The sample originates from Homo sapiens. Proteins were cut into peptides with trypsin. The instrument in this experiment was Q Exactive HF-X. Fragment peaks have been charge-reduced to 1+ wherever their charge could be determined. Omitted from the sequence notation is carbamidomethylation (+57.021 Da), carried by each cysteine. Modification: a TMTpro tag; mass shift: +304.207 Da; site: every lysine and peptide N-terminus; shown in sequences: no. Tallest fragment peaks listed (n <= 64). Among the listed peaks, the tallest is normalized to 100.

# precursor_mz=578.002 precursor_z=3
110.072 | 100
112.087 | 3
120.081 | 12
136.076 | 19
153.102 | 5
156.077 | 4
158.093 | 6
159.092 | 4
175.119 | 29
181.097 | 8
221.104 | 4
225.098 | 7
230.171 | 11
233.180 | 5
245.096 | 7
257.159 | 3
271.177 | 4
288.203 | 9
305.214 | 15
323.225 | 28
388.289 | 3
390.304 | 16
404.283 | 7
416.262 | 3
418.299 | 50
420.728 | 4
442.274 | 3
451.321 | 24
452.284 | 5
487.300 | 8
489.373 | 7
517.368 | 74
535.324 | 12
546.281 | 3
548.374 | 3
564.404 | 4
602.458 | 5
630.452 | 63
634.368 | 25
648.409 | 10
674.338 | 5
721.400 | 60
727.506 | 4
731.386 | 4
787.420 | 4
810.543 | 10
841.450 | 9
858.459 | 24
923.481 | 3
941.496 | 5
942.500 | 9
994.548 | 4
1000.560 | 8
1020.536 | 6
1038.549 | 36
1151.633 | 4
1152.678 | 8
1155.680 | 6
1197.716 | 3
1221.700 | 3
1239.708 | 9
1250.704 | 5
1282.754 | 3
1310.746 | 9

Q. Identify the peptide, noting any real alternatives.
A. IVLPM[Oxidation]HSFAQLR
P(correct): 0.99

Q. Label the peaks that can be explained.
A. imm. H (110.072) | b2 (517.368) | b3 (630.452) | y6 (721.400) | b1 (418.299) | y9-64 (1038.549) | y1 (175.119) | y5 (634.368) | y7 (858.459) | a1 (390.304) | whole tag (305.214) | imm. F (120.081) | b5-64 (810.543) | y2 (288.203) | y4 (487.300) | internal HS (225.098) | internal PM[Oxidation] (245.096) | a2 (489.373) | y1-17 (158.093) | y8-64 (941.496) | y11-64 (1250.704) | a3 (602.458) | y10-64 (1151.633) | y2-17 (271.177) | y7-18(2+) (420.728) | b4 (727.506) | imm. R-17 (112.087) | y3 (416.262)